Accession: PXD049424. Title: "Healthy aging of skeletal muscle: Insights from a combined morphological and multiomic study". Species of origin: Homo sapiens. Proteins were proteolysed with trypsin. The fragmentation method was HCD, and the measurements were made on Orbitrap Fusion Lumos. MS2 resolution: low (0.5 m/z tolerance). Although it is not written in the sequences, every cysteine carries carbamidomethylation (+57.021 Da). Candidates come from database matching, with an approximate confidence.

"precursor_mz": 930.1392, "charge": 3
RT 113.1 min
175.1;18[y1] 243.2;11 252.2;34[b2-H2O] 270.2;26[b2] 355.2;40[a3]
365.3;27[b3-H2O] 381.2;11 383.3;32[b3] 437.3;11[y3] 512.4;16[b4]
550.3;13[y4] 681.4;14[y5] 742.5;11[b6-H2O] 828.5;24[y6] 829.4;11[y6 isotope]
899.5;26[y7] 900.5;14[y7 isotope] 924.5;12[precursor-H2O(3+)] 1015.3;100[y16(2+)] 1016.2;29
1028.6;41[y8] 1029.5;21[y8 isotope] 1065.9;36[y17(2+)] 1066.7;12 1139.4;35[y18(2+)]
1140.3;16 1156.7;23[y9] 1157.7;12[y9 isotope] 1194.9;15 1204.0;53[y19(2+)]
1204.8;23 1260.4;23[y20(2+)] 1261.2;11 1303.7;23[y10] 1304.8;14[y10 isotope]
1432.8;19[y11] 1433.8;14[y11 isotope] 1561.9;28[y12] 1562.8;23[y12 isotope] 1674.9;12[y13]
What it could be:
1. (fo)-IKIEFTPEQIEEFKEAFMLFDR [medium]
2. IK(fo)IEFTPEQIEEFKEAFMLFDR [very low]
Positional isomers that this scan does not fully resolve.
Source protein: Myosin light chain 3 (MYL3, P08590)
Taxon: Homo sapiens